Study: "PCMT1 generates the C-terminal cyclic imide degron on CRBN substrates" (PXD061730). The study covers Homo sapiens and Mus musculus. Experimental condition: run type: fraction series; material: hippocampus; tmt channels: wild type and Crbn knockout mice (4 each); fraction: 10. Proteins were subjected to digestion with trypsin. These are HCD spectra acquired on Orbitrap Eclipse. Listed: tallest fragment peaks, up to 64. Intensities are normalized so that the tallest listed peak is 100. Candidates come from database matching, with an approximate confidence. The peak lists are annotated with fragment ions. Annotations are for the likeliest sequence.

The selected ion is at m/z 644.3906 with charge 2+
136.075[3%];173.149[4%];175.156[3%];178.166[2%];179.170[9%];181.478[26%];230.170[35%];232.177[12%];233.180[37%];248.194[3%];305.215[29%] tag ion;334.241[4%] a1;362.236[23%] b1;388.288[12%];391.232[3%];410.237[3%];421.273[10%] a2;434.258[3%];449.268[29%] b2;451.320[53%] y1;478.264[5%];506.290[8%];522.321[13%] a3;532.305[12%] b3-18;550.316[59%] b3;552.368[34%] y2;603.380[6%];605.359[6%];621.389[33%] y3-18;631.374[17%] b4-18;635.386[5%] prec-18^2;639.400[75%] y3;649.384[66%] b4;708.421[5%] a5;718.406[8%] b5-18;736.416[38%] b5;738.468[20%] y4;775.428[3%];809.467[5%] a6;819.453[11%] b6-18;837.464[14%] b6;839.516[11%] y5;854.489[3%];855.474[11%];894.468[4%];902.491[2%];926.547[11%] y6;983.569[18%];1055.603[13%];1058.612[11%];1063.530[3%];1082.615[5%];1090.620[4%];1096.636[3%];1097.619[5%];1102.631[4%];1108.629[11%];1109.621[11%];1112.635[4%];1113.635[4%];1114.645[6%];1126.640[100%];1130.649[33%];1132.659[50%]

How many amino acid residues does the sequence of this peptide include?
7 residues.

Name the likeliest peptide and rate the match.
* [TMTpro]-GSTVSTK[TMTpro] (99%)

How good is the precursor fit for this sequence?
By calculation the m/z is 644.3918, which means an error of -1.9 ppm.

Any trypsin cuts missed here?
Missed sites: 0.

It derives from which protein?
CLIP-associating protein 1 (Clasp1, Q80TV8, Mus musculus), residues 581 to 587.

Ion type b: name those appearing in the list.
b1, b2, b3, b4, b5 and b6.